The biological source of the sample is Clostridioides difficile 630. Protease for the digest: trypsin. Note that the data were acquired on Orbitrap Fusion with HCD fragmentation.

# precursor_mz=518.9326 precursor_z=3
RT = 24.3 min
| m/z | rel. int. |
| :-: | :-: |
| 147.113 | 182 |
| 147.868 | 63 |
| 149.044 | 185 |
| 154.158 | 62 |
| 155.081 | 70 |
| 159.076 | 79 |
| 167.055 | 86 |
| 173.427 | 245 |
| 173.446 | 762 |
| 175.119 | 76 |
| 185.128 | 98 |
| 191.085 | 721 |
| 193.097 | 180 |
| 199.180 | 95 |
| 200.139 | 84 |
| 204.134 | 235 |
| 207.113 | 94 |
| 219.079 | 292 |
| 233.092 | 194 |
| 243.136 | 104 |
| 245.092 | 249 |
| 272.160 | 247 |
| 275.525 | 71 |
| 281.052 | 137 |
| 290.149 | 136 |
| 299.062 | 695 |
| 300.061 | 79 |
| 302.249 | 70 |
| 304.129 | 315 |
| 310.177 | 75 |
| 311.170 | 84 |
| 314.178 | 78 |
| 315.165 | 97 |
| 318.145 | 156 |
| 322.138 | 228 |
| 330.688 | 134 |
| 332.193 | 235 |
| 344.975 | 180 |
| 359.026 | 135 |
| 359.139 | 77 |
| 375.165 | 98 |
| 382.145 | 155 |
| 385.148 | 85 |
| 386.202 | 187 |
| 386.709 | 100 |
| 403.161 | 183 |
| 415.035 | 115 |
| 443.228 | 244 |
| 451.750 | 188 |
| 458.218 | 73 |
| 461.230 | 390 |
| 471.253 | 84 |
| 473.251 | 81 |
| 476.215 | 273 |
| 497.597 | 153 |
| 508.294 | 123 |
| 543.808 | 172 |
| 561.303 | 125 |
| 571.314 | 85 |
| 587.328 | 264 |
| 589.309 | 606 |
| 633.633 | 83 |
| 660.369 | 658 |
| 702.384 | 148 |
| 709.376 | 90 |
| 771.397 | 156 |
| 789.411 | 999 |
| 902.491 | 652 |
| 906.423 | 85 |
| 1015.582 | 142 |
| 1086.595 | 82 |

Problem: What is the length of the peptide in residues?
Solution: The peptide is 14 residues long.

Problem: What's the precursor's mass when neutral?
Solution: M = (m/z − 1.00728) × 3 = 1553.776 Da.

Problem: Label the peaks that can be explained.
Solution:
- 147.11: y1
- 155.08: b2-CH4SO
- 159.08: internal SA
- 185.13: internal AL
- 191.09: a2
- 200.14: internal AK
- 204.13: y2
- 219.08: b2
- 243.14: internal LE
- 272.16: internal SAL
- 304.13: internal AYS-H2O
- 315.17: y3-NH3
- 318.15: b3-CH4SO
- 322.14: internal AYS
- 330.69: y6²⁺
- 332.19: y3
- 382.15: b3
- 386.20: y7-H2O²⁺
- 443.23: y4-H2O
- 451.75: y8²⁺
- 461.23: y4
- 476.22: b5-CH4SO
- 497.60: precursor-CH4SO³⁺
- 508.29: y9²⁺
- 543.81: y10²⁺
- 571.31: y5-H2O
- 587.33: y11²⁺
- 660.37: y6
- 702.38: b7-CH4SO
- 771.40: y7-H2O
- 789.41: y7
- 902.49: y8
- 1015.58: y9

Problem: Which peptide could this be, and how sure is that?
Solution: M(+15.99)AYSALLEAKEQGK, probability 0.99

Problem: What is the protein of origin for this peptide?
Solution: Aldo/keto reductase putative ferredoxin (CD630_05610, Q189A3), residues 119 to 132.

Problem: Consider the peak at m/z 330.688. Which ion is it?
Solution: Peak m/z 330.688 -> y6²⁺: the last 6 residues (AKEQGK), charge 2+.

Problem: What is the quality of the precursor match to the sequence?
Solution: The mass error is 0.0 ppm, as the calculated m/z is 518.9326.

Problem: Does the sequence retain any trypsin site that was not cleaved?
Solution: The missed-cleavage count is 1, with no cut after K10.